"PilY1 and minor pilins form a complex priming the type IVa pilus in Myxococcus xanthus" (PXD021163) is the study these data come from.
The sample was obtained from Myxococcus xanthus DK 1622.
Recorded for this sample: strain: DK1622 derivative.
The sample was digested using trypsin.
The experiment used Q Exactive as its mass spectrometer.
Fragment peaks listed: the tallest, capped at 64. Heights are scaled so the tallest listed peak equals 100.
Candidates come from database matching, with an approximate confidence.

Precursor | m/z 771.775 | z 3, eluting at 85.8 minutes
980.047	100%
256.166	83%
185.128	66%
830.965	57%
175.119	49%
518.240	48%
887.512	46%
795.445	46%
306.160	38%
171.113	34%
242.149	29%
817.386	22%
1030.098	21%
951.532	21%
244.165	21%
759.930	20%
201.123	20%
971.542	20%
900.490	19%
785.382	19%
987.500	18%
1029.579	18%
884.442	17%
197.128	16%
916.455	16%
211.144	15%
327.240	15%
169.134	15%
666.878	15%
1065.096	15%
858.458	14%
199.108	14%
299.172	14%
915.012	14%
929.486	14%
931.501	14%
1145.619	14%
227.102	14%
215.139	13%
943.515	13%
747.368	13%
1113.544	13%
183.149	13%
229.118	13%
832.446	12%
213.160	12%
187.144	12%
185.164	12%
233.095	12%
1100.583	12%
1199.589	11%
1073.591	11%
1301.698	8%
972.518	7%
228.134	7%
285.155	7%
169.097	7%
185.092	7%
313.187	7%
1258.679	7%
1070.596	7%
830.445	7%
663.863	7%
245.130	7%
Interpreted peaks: int(AV) (171.113) | y1 (175.119) | int(PL-CO) (183.149) | b2 (185.128) | int(PL) (211.144) | int(AVG) (228.134) | int(QL) (242.149) | b3 (256.166) | int(VGQ) (285.155) | int(GQL) (299.172) | int(QLA) (313.187) | y12(2+) (666.878) | y14(2+) (759.930) | y15(2+) (795.445) | y16(2+) (830.965) | y17(2+) (887.512) | y18(2+) (951.532) | y19-NH3(2+) (971.542) | y19(2+) (980.047) | y20(2+) (1029.579) | y21(2+) (1065.096)
Leading candidate: LAAVGQLAASVGHELRNPLAAVR
Posterior probability: 90%
Formula: C101H173N33O29; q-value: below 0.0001; Protein match: histidine kinase (MXAN_0459, Q1DF44); Taxon: Myxococcus xanthus; Observed mass: 2312.303 Da; Order not shown by the fragments: L1-A2, S10-V11, G12-V22